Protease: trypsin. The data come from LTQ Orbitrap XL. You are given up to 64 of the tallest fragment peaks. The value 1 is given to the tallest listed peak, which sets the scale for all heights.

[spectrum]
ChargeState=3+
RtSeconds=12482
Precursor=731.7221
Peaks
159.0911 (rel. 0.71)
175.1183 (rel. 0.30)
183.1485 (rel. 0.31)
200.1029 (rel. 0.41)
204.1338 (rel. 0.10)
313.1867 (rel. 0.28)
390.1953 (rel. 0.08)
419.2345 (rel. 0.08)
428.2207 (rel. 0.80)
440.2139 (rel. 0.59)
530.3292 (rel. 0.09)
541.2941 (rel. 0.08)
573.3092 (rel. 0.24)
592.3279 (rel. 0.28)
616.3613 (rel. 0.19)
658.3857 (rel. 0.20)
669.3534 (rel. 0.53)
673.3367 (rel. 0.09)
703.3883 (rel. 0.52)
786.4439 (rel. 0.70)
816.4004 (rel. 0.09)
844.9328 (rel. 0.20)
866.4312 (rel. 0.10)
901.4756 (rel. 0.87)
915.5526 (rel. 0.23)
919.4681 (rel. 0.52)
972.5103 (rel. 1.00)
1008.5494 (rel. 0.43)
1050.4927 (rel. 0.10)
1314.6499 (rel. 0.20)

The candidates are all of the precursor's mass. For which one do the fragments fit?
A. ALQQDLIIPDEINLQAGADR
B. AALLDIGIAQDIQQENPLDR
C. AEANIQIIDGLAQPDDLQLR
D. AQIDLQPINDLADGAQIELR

Answer: D
The number of matched b and y ions is 3 for A, 1 for B, 1 for C and 11 for D.

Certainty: near certain
Peak assignments:
| m/z | ion |
|---|---|
| 175.12 | y1 |
| 200.10 | b2 |
| 313.19 | b3 |
| 440.21 | int PIND |
| 530.33 | y4 |
| 541.29 | b5 |
| 658.39 | y5 |
| 669.35 | b6 |
| 786.44 | y7 |
| 901.48 | y8 |
| 972.51 | y9 |
| 1314.65 | y12 |